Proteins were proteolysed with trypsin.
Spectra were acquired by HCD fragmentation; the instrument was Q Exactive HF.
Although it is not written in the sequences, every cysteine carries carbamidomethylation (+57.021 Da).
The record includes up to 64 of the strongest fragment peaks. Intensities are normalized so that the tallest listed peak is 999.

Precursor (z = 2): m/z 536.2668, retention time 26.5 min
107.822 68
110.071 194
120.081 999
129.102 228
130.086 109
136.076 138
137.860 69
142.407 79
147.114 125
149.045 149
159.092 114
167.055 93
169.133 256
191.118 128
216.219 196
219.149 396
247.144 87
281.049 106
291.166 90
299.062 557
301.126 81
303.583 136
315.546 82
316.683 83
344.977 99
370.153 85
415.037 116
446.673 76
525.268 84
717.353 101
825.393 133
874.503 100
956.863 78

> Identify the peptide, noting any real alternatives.
FVNWSFSGK
Certainty: 95%

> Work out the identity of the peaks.
120.081 = immonium F, 129.102 = y1-H2O, 130.086 = y1-NH3, 147.114 = y1, 159.092 = immonium W, 219.149 = a2, 247.144 = b2, 291.166 = y3, 525.268 = y5, 825.393 = y7

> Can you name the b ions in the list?
b2.

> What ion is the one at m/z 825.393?
Peak m/z 825.393 -> y7: the last 7 residues (NWSFSGK), charge 1+.

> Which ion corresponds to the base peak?
At m/z 120.081: immonium F, corresponding to the immonium ion of phenylalanine.